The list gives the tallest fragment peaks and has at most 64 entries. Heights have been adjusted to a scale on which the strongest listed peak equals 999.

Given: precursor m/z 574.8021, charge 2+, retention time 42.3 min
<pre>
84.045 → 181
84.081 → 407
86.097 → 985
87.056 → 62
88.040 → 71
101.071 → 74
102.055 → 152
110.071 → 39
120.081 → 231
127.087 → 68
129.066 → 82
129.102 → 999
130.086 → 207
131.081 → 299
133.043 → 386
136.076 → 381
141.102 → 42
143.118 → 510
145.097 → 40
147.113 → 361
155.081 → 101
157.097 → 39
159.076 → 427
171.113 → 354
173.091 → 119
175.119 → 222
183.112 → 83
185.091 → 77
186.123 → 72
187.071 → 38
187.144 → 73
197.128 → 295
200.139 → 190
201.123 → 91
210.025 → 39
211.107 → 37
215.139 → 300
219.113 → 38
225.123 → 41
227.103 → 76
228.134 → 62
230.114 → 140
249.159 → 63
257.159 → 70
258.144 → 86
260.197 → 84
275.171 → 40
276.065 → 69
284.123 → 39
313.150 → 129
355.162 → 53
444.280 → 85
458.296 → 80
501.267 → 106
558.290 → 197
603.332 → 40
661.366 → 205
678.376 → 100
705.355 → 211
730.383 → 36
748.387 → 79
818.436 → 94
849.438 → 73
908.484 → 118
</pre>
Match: SAATLFGPEQK (confident, 99%)
Modified residues: none | Formula: C51H81N13O17 | Error: +2.0 ppm | Explained intensity: 52% | Cleavages seen: 8 of 10
Labelled peaks: immonium E-H2O 84.045; immonium K-NH3 84.081; immonium L/I 86.097; immonium Q 101.071; immonium E 102.055; immonium F 120.081; y1-H2O 129.102; y1-NH3 130.086; a2 131.081; y1 147.113; b2 159.076; b3 230.114; y2-H2O 257.159; y2-NH3 258.144; y2 275.171; GPE internal 284.123; b4-H2O 313.150; PEQ internal 355.162; y4 501.267; y5 558.290; y6 705.355; y7 818.436

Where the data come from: The sample originates from Phaeocystis antarctica. The study examines how the Antarctic haptophyte Phaeocystis antarctica responds to a matrix of iron and vitamin B12 conditions, testing whether it requires B12. Cultures were analysed by label-free shotgun proteomics with proteogenomics, which detected a B12-independent methionine synthase fusion protein (MetE-fusion). Digest: trypsin. MS used: Q Exactive.